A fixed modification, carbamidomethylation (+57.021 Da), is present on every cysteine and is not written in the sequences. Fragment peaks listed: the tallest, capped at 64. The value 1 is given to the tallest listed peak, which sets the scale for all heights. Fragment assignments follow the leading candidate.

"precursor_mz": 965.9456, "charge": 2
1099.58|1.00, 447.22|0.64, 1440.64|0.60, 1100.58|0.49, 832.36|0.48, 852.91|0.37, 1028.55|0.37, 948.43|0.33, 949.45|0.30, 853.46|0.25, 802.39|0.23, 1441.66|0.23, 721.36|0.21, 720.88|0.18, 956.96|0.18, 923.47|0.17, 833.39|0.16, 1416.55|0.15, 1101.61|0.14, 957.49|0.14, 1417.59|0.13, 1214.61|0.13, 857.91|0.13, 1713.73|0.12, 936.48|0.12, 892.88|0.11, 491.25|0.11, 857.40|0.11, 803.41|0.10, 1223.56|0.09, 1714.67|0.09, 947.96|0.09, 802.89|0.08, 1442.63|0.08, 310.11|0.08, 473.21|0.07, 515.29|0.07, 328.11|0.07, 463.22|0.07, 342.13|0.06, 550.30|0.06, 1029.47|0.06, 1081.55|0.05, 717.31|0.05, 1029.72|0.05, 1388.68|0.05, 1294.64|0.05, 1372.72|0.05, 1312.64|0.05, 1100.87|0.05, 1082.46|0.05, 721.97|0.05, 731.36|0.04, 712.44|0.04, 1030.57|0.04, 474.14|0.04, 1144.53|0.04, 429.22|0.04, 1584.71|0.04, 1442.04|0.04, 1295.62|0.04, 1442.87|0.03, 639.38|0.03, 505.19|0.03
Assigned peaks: 310.11 (b3-18), 328.11 (b3), 463.22 (a4), 473.21 (b4-18), 491.25 (b4), 515.29 (y5), 550.30 (y10^2+), 717.31 (b6), 720.88 (y13^2+), 802.39 (y7), 832.36 (b7), 833.39 (b7 isotope), 852.91 (y15^2+), 857.40 (b15^2+), 892.88 (b16^2+), 956.96 (precursor-18^2+), 1028.55 (y9), 1029.47 (y9 isotope), 1081.55 (y10-18), 1099.58 (y10), 1100.58 (y10 isotope), 1214.61 (y11), 1388.68 (a12), 1416.55 (b12), 1417.59 (b12 isotope), 1440.64 (y13), 1441.66 (y13 isotope), 1584.71 (b14), 1713.73 (b15), 1714.67 (b15 isotope)
Best hit: PETYPEDAPERMPAEAK [very high]
Formula: C83H127N21O30S
Error: -0.6 ppm
Protein: Alkyl hydroperoxide reductase (BAE27_14375, A0A1E7YTC9)
Protein positions: 79-95
Taxon: Acidithiobacillus caldus
Observed mass: 1929.877 Da
Termini: one end was not made by the enzyme

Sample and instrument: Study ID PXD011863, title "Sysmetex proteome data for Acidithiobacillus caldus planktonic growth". Species: Acidithiobacillus caldus. Sample details: material: planktonic cells. Peptides were generated by digestion with trypsin. Measurements were performed with LTQ Orbitrap Elite as the instrument. Low-resolution MS/MS; allow 0.5 m/z on fragment masses.